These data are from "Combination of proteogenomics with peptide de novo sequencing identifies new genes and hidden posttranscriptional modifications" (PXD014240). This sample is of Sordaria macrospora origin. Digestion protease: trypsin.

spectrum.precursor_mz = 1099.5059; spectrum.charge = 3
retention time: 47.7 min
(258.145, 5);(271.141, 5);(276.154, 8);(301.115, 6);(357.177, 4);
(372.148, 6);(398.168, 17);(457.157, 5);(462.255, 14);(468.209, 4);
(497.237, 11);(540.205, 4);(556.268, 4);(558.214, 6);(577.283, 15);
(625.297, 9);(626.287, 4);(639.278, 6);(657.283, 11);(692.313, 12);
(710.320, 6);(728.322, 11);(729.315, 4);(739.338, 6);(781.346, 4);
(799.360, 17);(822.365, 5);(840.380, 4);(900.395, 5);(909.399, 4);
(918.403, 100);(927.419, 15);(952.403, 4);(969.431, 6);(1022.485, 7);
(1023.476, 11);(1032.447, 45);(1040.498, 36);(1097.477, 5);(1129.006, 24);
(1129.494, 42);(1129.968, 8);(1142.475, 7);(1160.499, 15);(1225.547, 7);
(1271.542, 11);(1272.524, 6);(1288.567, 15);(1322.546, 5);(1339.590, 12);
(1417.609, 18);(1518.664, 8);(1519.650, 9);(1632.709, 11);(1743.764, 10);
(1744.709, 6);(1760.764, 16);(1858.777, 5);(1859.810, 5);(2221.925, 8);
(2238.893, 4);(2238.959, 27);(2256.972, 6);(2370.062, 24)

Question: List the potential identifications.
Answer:
#1 GDQAGEVAAQIPDGQVQNTEQQNPEDDSVEK: 90%

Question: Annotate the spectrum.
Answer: 918.403 y8, 1032.447 y9, 1040.498 b11, 2238.959 y20-H2O, 2370.062 y21, 1129.006 y20²⁺, 1417.609 y12, 398.168 internal PDGQ, 799.360 b9, 1760.764 y15, 927.419 b10, 577.283 y5, 1288.567 y11, 1160.499 y10, 462.255 y4, 692.313 y6, 657.283 b7, 1023.476 b11-NH3, 728.322 b8, 1632.709 y14, 1271.542 y11-NH3, 497.237 internal PDGQV, 625.297 internal PDGQVQ, 276.154 y2, 1518.664 y13, 1022.485 b11-H2O, 301.115 b3, 639.278 b7-H2O, 558.214 b6, 2256.972 y20, 710.320 b8-H2O, 372.148 b4, 271.141 internal AAQ, 258.145 y2-H2O, 900.395 y8-H2O, 1859.810 y16, 457.157 internal PEDD, 540.205 b6-H2O, 357.177 internal AGEV, 909.399 b10-H2O, 781.346 b9-H2O

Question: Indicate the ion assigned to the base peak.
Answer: You are looking at y8 at m/z 918.403, which corresponds to the last 8 residues (PEDDSVEK), charge 1+.

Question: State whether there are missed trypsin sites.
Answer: Count: 0.

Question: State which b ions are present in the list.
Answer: b3, b4, b6, b7, b8, b9, b10 and b11.